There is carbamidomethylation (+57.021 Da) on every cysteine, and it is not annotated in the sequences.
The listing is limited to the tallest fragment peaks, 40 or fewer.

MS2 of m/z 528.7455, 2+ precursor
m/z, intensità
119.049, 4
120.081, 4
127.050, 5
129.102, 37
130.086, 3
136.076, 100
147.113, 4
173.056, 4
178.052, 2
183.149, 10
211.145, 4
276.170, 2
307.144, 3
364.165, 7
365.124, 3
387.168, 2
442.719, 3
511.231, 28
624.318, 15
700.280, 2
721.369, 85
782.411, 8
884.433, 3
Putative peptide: GDYPLFGCK
Match probability: 99%
Monoisotopic mass: 1055.4746 Da | Precursor mass error: +1.7 ppm | Matched intensity: 92% | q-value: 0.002 | From protein: mRNA cap guanine-N(7) methyltransferase (RNMT, O43148) | Residues: 349-357 | Taxon: Homo sapiens | Observed mass: 1055.476 Da | Order not fixed by the main ion series: G1-D2
Peaks accounted for:
147.113 y1
307.144 y2
364.165 y3
511.231 y4
624.318 y5
721.369 y6
884.433 y7
442.719 y7^2
173.056 b2
129.102 y1-H2O
130.086 y1-NH3
183.149 int(PL-CO)
211.145 int(PL)
120.081 Imm-F
136.076 Imm-Y

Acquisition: The material is from Homo sapiens. The sample: strain: HEK293T; material: cell lysate immunoprecipitate; genotype: overexpression of tagged ZMYND8, ubiquitin and SPOP. The digesting enzyme was trypsin. Spectra were acquired on LTQ Orbitrap Elite. Processing: isotope clusters collapsed and converted to charge 1; other peaks left as measured.